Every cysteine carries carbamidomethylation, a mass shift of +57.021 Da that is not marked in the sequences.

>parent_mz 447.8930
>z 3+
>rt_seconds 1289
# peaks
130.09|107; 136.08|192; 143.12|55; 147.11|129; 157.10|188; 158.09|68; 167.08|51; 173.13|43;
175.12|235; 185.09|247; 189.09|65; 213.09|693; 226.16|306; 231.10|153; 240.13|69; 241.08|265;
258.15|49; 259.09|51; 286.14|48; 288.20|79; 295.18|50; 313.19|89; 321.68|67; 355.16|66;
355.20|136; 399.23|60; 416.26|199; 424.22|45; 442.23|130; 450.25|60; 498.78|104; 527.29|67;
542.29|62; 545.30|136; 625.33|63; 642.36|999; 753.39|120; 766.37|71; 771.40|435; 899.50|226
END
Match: (ac)-SESPKEPEQLR
How sure: 0.99
Close rivals: none found
PTMs: acetylation on the N-terminus; Monoisotopic mass: 1340.6572 Da; Bond coverage: 9 of 10; Observed mass: 1340.657 Da; Stretches of unproven order: S1-E2
Fragment matches:
- 175.12: y1
- 288.20: y2
- 416.26: y3
- 545.30: y4
- 642.36: y5
- 321.68: y5++
- 771.40: y6
- 899.50: y7
- 450.25: y7++
- 498.78: y8++
- 542.29: y9++
- 259.09: b2
- 286.14: b5++
- 158.09: y1-NH3
- 399.23: y3-NH3
- 527.29: y4-H2O
- 625.33: y5-NH3
- 753.39: y6-H2O
- 241.08: b2-H2O
- 231.10: a2
- 157.10: int(SP-CO)
- 167.08: int(SP-H2O)
- 185.09: int(SP)
- 226.16: int(PK)
- 240.13: int(KE-H2O)
- 258.15: int(KE)
- 295.18: int(SPK-H2O)
- 313.19: int(SPK)
- 355.16: int(PEQ)
- 355.20: int(PKE)
- 442.23: int(ESPK)

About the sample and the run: Material from Homo sapiens was analysed. Peptides were produced with trypsin as the protease. Fragmentation by HCD.